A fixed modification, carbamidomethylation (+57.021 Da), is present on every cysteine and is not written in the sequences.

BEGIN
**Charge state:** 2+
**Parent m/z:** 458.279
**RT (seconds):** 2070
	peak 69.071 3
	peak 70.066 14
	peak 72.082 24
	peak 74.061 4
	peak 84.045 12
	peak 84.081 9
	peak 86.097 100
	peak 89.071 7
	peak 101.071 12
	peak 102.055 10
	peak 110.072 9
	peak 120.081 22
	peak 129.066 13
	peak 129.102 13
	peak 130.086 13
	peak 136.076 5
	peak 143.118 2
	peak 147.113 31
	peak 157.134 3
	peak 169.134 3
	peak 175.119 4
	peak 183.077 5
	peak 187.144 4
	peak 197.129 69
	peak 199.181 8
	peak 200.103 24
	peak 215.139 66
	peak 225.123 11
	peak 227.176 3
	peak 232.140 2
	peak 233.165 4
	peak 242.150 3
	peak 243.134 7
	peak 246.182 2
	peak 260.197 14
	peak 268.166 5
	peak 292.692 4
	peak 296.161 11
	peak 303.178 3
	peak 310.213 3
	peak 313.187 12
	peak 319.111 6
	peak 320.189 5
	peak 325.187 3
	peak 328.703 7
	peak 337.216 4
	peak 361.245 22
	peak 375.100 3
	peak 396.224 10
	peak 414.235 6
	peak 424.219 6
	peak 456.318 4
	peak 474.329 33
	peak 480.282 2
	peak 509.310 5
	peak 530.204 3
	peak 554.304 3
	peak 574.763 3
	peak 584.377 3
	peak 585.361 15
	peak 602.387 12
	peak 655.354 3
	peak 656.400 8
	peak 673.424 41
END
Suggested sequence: EIAQLTIK (confidence 90%) / EIAQITIK (confidence 5%)
The I/L forms fit the peaks equally well.
PTMs: none
Theoretical neutral mass: 914.5437 Da
Backbone bonds with an ion: 6 of 7
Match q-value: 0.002
From protein: Antibiotic biosynthesis monooxygenase (H16_B1121, Q0K262)
Location: 4-11
Precursor neutral mass: 914.543 Da
Peak assignments under the best match: 86.097 = imm L/I, 215.139 = a(2), 673.424 = y(6), 474.329 = y(4), 147.113 = y(1), 200.103 = internal-AQ, 361.245 = y(3), 585.361 = y(5)-NH3, 260.197 = y(2), 129.102 = y(1)-H2O, 130.086 = y(1)-NH3, 84.045 = imm E-H2O, 602.387 = y(5), 101.071 = imm Q, 313.187 = internal-IAQ, 225.123 = b(2)-H2O, 296.161 = b(3)-H2O, 102.055 = a(1), 84.081 = imm K-NH3, 656.400 = y(6)-NH3, 243.134 = b(2), 328.703 = y(6)-NH3++, 414.235 = internal-AQLT, 424.219 = b(4)-H2O, 74.061 = imm T, 292.692 = y(5)-H2O++, 456.318 = y(4)-H2O, 337.216 = y(6)++, 584.377 = y(5)-H2O, 242.150 = internal-QL

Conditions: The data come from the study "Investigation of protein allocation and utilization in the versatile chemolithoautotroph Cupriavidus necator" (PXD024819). Organism(s): Cupriavidus necator H16. Sample conditions: strain: H16 (DSM 428); genome: GCA_000009285.2; material: whole cells; setting: chemostat steady state; medium: minimal medium, ammonium limitation (fructose carbon source); dilution rate: 0.20 per hour. The digest was prepared with trypsin. Fragmentation was carried out by HCD, with Q Exactive HF as the instrument.